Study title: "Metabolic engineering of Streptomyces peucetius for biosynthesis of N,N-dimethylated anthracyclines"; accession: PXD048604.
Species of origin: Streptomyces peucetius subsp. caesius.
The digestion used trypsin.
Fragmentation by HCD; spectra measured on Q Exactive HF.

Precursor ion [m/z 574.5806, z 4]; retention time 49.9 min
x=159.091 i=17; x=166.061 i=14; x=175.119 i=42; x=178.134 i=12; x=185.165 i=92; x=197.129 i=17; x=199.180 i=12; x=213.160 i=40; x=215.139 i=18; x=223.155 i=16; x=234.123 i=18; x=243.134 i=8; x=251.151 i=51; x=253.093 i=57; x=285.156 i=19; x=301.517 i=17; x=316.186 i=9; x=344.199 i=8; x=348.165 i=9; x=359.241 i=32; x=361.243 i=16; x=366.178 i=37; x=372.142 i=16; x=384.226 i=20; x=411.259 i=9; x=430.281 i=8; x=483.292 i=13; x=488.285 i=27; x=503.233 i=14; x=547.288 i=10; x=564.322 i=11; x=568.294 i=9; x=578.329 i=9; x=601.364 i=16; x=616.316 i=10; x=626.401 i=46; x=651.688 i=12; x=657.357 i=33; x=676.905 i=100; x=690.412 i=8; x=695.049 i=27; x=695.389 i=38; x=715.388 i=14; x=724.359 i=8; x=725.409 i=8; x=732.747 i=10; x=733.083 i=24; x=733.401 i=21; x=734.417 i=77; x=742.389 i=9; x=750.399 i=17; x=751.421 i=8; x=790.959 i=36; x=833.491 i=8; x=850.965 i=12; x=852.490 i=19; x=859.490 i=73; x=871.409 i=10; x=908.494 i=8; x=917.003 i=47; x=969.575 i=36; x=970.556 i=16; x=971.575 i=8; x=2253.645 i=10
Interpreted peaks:
y(1)+ +R 175.119
y(3)+ +LA 359.241
y(4)+ +E 488.285
y(5)+ +I 601.364
y(9)+ 969.575
y(13)++ 676.905
y(14)++ +D 734.417
y(15)++ +L 790.959
y(16)++ +H 859.490
y(17)++ +D 917.003
y(18)+++ +H 657.357
y(19)+++ +L 695.049
y(20)+++ +L 732.747
b(2)+ +VL 213.160
b(5)+ +LHD 578.329
b(6)+ +H 715.388
y(14)-H2O++ 725.409
y(17)-NH3++ 908.494
a(2)+ 185.165
int(TI-H2O) 197.129
int(TI) 215.139
int(LH-CO) 223.155
int(IE) 243.134
int(LH) 251.151
int(HD) 253.093
int(LHD) 366.178
int(LHDH) 503.233
y(19)+++ isotope 695.389
y(20)+++ isotope 733.083
Rank 1: VLLHDHLDGGLRPGTIIELAR
Confidence in the match: 0.99
Other contenders: -
Mods: none
Molecular formula: C102H171N31O29
Precursor mass error: +3.2 ppm
Matched intensity: 68%
Backbone bonds with an ion: 13 of 20
Source protein: Adenosine deaminase (add, A0ABY6IAL5)
Organism: Streptomyces peucetius
Residues whose order the peaks leave open: G9-R12, P13-I16, L19-A20